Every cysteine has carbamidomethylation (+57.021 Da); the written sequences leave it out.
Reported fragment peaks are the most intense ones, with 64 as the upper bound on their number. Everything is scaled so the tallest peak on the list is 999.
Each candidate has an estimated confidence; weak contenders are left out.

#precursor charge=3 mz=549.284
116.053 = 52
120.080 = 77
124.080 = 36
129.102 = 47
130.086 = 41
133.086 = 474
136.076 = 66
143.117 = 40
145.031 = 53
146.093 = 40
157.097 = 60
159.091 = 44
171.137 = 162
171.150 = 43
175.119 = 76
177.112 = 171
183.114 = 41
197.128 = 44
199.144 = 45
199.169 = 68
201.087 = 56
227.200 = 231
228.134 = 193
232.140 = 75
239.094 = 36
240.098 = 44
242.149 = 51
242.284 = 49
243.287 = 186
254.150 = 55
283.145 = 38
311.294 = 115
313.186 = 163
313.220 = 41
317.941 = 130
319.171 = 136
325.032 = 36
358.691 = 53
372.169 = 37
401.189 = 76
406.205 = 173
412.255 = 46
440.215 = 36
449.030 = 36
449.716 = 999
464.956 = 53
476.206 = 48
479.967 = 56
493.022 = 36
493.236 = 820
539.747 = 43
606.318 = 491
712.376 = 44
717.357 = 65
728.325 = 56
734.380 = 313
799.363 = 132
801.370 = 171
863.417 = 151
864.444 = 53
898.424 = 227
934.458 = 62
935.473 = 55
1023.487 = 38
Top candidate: VGALAWNAEQLSSGSR
Match confidence: 99%
PTMs: none
Molecular formula: C70H112N22O24
Intensity explained: 40%
Cleavages seen: 11 of 15
Precursor neutral mass: 1644.830 Da
Residues the ladder does not order: V1-G2, L4-A5, W6-N7, G14-S15
Explained peaks:
493.236	y5
606.318	y6
734.380	y7
228.134	b3
406.205	y4
313.186	int(GALA)
863.417	y8
319.171	y3
175.119	y1
717.357	y7-NH3
934.458	y9
157.097	b2
358.691	y7-H2O 2+
242.149	int(GAL)
476.206	y5-NH3
129.102	a2
412.255	b5
159.091	Imm-W
712.376	b7
1023.487	b10-NH3
372.169	int(AWN)

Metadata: Derived from Homo sapiens. Protease for the digest: trypsin. The spectra were recorded with HCD fragmentation.